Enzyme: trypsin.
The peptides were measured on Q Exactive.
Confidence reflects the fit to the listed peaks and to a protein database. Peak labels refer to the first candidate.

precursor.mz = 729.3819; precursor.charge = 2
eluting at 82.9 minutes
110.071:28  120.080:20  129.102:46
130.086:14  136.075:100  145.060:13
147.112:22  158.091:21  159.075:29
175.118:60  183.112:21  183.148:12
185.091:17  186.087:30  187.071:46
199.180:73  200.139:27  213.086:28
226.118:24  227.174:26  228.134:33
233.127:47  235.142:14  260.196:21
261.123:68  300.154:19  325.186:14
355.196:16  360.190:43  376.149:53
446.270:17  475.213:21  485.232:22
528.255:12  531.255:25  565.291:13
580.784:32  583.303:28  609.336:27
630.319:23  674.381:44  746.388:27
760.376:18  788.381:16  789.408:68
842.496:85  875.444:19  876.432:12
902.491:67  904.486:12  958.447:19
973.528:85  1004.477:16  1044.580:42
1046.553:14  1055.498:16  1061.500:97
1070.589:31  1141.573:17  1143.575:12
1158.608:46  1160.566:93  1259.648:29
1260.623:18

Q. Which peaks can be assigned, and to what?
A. 158.091: y(1)-NH3; 159.075: a(2); 175.118: y(1); 187.071: b(2); 300.154: b(3); 485.232: b(5); 674.381: y(5); 789.408: y(6); 902.491: y(7); 973.528: y(8); 1141.573: y(10)-NH3; 1158.608: y(10)

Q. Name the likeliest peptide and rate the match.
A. DALNAAIDEEIKR
Estimated probability: 0.99

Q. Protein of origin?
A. Pyruvate dehydrogenase E1 component subunit beta (MEDL_38366, A0A8S3T3Y9), residues 37 to 49; number of other genes with the same peptide: 1.

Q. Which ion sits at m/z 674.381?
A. The ion at m/z 674.381 is y(5), corresponding to the last 5 residues (EEIKR), charge 1+.